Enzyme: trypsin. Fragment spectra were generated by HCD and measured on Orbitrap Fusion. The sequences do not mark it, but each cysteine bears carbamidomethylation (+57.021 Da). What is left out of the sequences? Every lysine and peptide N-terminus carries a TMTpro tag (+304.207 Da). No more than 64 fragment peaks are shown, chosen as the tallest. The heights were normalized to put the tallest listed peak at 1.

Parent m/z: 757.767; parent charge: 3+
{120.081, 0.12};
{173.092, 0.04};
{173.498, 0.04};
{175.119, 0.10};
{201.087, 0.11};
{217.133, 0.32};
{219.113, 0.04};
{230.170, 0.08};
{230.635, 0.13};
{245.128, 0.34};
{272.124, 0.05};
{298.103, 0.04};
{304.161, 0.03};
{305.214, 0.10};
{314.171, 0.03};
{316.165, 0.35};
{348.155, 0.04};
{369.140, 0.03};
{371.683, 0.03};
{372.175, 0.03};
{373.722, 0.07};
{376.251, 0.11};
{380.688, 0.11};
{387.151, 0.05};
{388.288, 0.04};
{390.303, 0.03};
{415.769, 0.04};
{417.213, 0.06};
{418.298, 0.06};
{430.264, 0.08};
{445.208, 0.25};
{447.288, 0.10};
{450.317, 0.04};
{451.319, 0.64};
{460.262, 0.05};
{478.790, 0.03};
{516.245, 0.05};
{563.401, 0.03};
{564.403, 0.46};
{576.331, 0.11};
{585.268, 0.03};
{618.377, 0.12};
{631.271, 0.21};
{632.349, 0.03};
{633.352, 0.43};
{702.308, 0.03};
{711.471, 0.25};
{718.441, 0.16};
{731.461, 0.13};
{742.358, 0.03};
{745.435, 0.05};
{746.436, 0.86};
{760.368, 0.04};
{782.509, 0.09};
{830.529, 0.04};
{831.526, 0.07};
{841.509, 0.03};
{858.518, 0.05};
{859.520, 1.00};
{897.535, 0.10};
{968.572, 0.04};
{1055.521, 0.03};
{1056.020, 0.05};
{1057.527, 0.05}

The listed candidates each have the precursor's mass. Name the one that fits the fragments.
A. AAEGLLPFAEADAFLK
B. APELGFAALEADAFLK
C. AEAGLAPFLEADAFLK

AAEGLLPFAEADAFLK, candidate A. The matched b and y ions number 12 for A, 7 for B and 10 for C.

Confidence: confident
Labelled peaks: 859.520 [b6]; 746.436 [b5]; 451.319 [y1]; 564.403 [y2]; 633.352 [b4]; 316.165 [PFA internal]; 245.128 [PF internal]; 217.133 [PF-CO internal]; 445.208 [PFAE internal]; 711.471 [y3]; 631.271 [PFAEAD internal]; 718.441 [a5]; 120.081 [immonium F]; 376.251 [b1]; 576.331 [b3]; 201.087 [AE internal]; 305.214 [whole tag]; 447.288 [b2]; 897.535 [y5]; 782.509 [y4]; 831.526 [a6]; 516.245 [PFAEA internal]; 387.151 [AEAD internal]; 272.124 [AEA internal]; 968.572 [y6]; 173.092 [AE-CO internal]; 219.113 [FA internal]; 348.155 [FAE internal]; 841.509 [b6-H2O]